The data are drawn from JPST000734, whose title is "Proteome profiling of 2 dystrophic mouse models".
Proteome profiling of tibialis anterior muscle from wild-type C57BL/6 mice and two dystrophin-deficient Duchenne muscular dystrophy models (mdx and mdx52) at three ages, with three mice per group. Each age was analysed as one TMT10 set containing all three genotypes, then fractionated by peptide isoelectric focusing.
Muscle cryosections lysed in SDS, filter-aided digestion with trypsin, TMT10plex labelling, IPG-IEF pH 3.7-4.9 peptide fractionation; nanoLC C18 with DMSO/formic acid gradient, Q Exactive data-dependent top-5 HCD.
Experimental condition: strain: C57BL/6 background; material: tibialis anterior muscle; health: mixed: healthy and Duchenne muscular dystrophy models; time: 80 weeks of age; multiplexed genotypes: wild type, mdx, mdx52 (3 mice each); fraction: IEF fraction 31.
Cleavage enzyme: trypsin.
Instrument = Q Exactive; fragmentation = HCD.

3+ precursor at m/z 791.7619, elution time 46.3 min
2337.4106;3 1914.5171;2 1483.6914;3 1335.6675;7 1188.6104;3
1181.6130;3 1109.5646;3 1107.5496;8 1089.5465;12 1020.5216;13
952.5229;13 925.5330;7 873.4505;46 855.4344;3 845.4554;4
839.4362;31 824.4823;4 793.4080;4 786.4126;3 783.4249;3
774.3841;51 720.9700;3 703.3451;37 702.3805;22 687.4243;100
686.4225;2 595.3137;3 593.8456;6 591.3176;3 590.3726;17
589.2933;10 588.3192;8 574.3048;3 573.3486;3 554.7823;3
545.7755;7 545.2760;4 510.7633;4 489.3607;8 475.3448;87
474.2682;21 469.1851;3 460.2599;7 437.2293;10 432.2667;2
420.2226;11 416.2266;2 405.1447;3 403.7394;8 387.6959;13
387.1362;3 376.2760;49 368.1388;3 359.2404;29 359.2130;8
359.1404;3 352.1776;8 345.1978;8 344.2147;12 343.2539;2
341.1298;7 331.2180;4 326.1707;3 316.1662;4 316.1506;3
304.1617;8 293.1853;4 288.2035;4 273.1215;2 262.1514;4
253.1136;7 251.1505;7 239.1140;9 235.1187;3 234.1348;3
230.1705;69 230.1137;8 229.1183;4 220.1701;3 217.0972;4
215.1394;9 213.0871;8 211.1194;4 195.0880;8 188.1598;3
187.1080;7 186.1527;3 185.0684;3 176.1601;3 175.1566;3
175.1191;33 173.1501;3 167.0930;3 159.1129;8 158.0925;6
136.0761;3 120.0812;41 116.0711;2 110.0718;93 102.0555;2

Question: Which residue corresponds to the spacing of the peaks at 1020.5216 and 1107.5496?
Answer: Delta = 87.0280; match: serine (S) (residue mass 87.0320).

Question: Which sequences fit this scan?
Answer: [+229.1629]-ETQDAVFSVELTHPDVK[+229.1629]
Confidence: 99%

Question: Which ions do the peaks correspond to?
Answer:
102.0555	imm E
110.0718	imm H
120.0812	imm F
159.1129	int. SV-CO
187.1080	int. SV
211.1194	int. TH-CO
213.0871	int. PD
215.1394	int. LT
229.1183	int. VE
230.1137	int. TQ
230.1705	tag ion
235.1187	int. HP
239.1140	int. TH
316.1506	int. SVE
331.2180	a_1
344.2147	y_4²⁺
359.2130	b_1
376.2760	y_1
403.7394	y_5-H2O²⁺
432.2667	a_2
460.2599	b_2
475.3448	y_2
573.3486	y_3-NH3
588.3192	b_3
590.3726	y_3
687.4243	y_4
703.3451	b_4
774.3841	b_5
824.4823	y_5
845.4554	a_6
855.4344	b_6-H2O
873.4505	b_6
925.5330	y_6
1020.5216	b_7
1089.5465	b_8-H2O
1107.5496	b_8
1188.6104	b_9-H2O
1335.6675	b_10